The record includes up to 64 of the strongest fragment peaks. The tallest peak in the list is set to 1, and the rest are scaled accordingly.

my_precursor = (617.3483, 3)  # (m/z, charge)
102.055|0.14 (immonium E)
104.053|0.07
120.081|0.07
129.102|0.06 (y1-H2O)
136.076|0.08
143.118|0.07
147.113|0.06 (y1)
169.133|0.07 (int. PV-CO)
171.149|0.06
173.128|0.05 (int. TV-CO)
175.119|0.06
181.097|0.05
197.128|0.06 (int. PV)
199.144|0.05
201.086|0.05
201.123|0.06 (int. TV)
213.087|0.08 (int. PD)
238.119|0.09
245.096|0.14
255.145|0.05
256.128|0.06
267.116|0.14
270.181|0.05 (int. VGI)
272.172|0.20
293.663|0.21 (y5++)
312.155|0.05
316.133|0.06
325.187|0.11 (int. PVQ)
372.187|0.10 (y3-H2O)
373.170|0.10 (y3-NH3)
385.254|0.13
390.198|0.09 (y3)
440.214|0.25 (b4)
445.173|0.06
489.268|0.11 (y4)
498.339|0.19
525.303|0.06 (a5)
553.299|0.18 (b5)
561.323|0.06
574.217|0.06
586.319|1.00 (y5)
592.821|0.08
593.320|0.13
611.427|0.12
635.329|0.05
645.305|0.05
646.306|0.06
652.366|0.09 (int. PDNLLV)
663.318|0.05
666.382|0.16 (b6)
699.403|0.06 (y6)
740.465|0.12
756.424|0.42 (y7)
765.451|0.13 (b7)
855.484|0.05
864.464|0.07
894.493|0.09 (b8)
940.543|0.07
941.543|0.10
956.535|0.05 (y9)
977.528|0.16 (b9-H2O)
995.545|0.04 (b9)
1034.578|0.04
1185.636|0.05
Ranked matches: {"LPDNLLVETVGIPVQDK": "99%"}
PTMs: none; Chemical formula: C83H140N20O27; Error: +1.8 ppm; From protein: Radical SAM core domain-containing protein (AXG93_1923s1440, A0A176VCE7); Order not fixed by the main ion series: L1-N4, Q15-D16
Probably mixed in: MYGPTIPM(ox)AEEILIPR [z=3] - y1 (175.119) | y2 (272.172) | y3 (385.254) | y4 (498.339) | y5 (611.427) | b6 (663.318) | y6 (740.465) | y8 (940.543)

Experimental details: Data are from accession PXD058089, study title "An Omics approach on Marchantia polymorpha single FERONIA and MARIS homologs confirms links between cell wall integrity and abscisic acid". The sample was sourced from Marchantia polymorpha. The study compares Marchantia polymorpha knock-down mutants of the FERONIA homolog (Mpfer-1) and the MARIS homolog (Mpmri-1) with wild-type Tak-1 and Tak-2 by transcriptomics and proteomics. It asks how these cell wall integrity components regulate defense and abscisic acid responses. Digestion of the proteins employed trypsin. Instrument = Q Exactive Plus; fragmentation = HCD.